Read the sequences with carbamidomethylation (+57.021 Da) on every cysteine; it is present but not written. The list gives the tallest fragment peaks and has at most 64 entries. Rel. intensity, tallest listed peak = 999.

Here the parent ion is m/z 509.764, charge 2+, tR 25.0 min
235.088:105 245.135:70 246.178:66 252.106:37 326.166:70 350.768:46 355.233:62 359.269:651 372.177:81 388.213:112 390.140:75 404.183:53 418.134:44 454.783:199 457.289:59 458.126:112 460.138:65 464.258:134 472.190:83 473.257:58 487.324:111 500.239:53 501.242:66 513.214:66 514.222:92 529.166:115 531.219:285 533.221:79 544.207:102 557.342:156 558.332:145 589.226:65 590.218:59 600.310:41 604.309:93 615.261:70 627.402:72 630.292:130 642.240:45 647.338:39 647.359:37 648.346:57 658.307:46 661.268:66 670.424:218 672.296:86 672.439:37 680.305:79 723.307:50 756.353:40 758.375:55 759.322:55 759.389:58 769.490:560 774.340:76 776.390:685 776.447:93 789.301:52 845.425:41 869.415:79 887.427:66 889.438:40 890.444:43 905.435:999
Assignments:
246.178: y2
359.269: y3
372.177: b3
487.324: y5
589.226: b5
647.359: y6
758.375: y7-H2O
776.390: y7
887.427: y8-H2O
905.435: y8
Putative peptide: LEECGALVK
Estimated confidence: very high
Formula: C43H75N11O15S
Share of listed intensity explained: 37%
Backbone bonds with an ion: 7 of 8
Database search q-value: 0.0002
Protein: Uncharacterized protein (Fjoh_4288, A5FBW9)
Residues: 220-228
Residues the ladder does not order: V8-K9

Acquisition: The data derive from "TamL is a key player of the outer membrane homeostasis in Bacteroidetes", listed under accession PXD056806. Sample: Flavobacterium johnsoniae. Conditions of this sample: medium: CYE medium. The proteins were cleaved with trypsin. The instrument used was timsTOF Pro.